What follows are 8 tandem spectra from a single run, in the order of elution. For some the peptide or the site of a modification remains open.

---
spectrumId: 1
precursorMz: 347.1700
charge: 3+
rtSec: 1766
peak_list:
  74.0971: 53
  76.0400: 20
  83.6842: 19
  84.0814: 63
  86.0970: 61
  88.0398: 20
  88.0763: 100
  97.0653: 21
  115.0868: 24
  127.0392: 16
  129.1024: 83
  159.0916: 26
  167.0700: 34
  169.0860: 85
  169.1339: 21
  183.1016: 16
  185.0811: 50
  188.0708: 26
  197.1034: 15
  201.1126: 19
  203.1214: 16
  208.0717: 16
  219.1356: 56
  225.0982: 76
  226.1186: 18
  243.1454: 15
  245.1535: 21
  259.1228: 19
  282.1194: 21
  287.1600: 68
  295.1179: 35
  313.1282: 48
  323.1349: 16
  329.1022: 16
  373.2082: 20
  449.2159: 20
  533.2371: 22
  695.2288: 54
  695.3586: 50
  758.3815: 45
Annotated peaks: 758.38: y6; 282.12: b3 +GSH; 84.08: imm. K-NH3; 88.04: imm. D; 159.09: imm. W
Best candidate: GSHPVDNKW [tentative, 60%]
Observed mass: 1038.488 Da

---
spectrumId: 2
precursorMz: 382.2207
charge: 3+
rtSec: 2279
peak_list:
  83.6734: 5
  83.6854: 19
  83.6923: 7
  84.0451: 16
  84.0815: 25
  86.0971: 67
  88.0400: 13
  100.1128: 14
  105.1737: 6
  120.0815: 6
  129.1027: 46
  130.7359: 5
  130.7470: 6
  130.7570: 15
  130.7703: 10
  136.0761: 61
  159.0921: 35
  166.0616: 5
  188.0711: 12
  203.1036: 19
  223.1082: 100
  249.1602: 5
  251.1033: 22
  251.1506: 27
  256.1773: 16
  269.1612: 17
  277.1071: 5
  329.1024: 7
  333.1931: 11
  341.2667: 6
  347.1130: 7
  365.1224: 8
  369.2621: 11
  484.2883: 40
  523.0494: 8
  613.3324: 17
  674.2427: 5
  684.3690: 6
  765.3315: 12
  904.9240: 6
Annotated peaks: 333.19: y2 +KW; 256.18: b2 +RV; 369.26: b3 +I; 484.29: b4 +D; 613.33: b5 +E; 684.37: b6 +A; 341.27: a3; 84.05: imm. E-H2O; 84.08: imm. K-NH3; 86.10: imm. L/I; 88.04: imm. D; 159.09: imm. W
Best candidate: RVIDEAKKW [firm, 99%]
Formula: C52H85N15O14; Source protein: Golgin subfamily B member 1 (GOLGB1, Q14789); Observed mass: 1143.640 Da

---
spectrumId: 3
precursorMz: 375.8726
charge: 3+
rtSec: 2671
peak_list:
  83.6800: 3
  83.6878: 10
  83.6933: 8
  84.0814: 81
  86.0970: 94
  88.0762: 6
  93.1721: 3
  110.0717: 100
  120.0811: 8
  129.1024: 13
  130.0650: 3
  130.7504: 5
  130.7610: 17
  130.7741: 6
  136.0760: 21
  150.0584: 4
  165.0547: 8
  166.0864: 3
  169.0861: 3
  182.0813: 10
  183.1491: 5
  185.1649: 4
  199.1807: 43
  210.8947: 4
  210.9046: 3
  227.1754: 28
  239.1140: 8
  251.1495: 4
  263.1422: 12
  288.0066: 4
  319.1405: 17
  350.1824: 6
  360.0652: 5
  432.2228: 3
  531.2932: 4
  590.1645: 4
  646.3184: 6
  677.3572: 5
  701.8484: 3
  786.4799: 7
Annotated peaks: 182.08: y1 +Y; 319.14: y2 +H; 432.22: y3 +I; 531.29: y4 +V; 646.32: y5 +D; 350.18: b3-NH3; 677.36: b6-NH3; 239.11: int(TH); 251.15: int(HI); 84.08: imm. K-NH3; 86.10: imm. L/I; 110.07: imm. H; 136.08: imm. Y
Best candidate: KTHIDVIHY [firm, 98%]
Formula: C52H80N14O14; Source protein: DNA replication licensing factor MCM4 (MCM4, P33991); Observed mass: 1124.596 Da

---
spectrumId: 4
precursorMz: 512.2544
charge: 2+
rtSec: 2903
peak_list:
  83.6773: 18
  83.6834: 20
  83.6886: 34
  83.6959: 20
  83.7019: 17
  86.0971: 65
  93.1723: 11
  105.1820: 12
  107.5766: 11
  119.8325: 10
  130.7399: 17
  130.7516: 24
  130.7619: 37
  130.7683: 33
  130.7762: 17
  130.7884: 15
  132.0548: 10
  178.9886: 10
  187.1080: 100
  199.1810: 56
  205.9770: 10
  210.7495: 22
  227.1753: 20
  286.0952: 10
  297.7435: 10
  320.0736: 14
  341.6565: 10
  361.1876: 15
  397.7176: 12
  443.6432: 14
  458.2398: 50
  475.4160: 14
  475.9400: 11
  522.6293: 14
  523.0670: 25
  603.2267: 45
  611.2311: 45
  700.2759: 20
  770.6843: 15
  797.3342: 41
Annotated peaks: no ion series assigned
Best candidate: not identified
Observed mass: 1022.494 Da

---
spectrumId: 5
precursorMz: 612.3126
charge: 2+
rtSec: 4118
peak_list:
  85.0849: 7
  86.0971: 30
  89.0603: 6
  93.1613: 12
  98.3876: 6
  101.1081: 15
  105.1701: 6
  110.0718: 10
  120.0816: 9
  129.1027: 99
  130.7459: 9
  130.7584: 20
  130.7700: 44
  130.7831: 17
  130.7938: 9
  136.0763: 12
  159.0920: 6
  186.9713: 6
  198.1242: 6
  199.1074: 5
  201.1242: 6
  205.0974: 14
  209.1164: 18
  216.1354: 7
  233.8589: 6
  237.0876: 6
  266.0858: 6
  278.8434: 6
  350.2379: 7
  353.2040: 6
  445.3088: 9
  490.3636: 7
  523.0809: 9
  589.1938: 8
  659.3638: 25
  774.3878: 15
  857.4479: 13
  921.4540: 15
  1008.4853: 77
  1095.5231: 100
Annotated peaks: 205.10: y1 +W; 659.36: y5; 774.39: y6 +D; 921.45: y7 +F; 1008.49: y8 +S; 1095.52: y9 +S; 216.14: b2 +KS; 198.12: b2-H2O; 199.11: b2-NH3; 101.11: a1; 86.10: imm. L/I; 120.08: imm. F; 159.09: imm. W
Best candidate: KSSFDNIRAW [firm, 99%]
Formula: C55H82N16O16; Source protein: Ras-related protein Rab-37 (RAB37, Q96AX2); Observed mass: 1222.611 Da

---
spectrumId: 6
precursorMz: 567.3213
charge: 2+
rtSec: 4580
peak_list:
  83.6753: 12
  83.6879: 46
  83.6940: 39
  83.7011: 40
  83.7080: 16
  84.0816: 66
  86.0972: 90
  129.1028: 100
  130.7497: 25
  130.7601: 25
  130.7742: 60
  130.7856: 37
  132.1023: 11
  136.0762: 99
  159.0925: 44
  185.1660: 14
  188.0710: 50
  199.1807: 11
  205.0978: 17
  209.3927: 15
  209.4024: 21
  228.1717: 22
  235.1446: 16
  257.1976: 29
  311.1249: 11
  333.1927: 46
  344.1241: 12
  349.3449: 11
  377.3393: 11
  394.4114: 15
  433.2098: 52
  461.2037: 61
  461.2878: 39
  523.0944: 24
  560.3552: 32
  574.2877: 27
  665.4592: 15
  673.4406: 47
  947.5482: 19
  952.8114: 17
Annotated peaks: 205.10: y1 +W; 333.19: y2 +K; 461.29: y3 +K; 560.36: y4 +V; 673.44: y5 +L; 461.20: b4; 574.29: b5 +L; 344.12: b3-H2O; 433.21: a4; 84.08: imm. K-NH3; 86.10: imm. L/I; 136.08: imm. Y; 159.09: imm. W
Best candidate: [Gln->pyro-Glu]-QSYVLVKKW [firm, 99%]
Formula: C56H84N12O13; Source protein: Signal recognition particle subunit SRP68 (SRP68, Q9UHB9); Observed mass: 1132.628 Da

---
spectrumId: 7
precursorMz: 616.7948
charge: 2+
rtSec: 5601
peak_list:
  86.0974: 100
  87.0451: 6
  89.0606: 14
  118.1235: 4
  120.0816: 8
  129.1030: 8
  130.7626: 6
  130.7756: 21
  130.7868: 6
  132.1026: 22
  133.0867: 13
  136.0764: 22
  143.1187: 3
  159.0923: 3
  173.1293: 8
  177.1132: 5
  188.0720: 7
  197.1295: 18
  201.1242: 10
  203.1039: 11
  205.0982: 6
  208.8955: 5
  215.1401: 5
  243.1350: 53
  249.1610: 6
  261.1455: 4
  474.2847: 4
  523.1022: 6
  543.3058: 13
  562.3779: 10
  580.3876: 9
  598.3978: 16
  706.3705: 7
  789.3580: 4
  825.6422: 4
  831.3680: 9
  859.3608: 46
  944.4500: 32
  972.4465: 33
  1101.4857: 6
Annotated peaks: no ion series assigned
Best candidate: no peptide assigned
Observed mass: 1231.575 Da

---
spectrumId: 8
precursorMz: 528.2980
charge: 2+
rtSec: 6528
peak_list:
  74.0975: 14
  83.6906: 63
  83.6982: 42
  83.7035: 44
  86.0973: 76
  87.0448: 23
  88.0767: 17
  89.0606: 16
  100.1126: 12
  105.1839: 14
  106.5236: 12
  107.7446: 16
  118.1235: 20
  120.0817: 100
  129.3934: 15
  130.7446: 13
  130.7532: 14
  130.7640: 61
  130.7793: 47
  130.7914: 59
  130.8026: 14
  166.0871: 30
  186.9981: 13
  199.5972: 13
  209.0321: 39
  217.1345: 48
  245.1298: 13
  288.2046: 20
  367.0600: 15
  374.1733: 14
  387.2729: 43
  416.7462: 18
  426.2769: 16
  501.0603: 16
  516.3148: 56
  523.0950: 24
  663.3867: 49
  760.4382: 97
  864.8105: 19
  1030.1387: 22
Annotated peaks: 288.20: y2 +RL; 387.27: y3 +V; 516.31: y4 +E; 663.39: y5 +F; 760.44: y6 +P; 374.17: int(PFE); 86.10: imm. L/I; 120.08: imm. F
Best candidate: [Gln->pyro-Glu]-QLAPFEVRL [firm, 99%]
Formula: C50H78N12O13; Source protein: Integrator complex subunit 5 (INTS5, Q6P9B9); Observed mass: 1054.581 Da

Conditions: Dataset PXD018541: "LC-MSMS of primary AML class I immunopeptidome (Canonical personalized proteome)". The sample comes from Homo sapiens. Conditions of this sample: material: leukemic blasts; clinical group: acute myeloid leukemia; extract: MHC class I peptides. The samples were not digested with a protease. The instrument was Q Exactive HF.